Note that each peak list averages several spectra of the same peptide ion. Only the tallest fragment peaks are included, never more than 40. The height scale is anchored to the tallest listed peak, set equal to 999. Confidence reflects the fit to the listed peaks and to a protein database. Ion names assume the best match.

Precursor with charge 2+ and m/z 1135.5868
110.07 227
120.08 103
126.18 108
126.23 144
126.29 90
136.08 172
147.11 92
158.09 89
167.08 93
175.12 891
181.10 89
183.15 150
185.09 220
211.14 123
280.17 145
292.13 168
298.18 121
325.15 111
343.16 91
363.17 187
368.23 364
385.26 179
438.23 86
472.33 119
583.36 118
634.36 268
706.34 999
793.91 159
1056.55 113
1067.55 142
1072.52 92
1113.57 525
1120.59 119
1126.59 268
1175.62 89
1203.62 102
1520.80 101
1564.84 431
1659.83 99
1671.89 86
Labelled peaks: y1+ at 175.12 | prec-H2O++ at 1126.59 | Imm-H at 110.07 | b3+ at 363.17 | Imm-Y at 136.08 | b2+ at 292.13 | y4+ at 472.33 | y1-NH3+ at 158.09 | y15+ at 1671.89
First choice: YQAVHSDEVEDILALDIALR 90%
Molecular formula: C100H160N26O34
Theoretical neutral mass: 2269.1590 Da
Share of listed intensity explained: 28%
Bonds covered: 5 of 19
Protein match: Quinone-dependent D-lactate dehydrogenase (dld, P06149)

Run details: Organism of origin: Escherichia coli. Fragmentation method: HCD.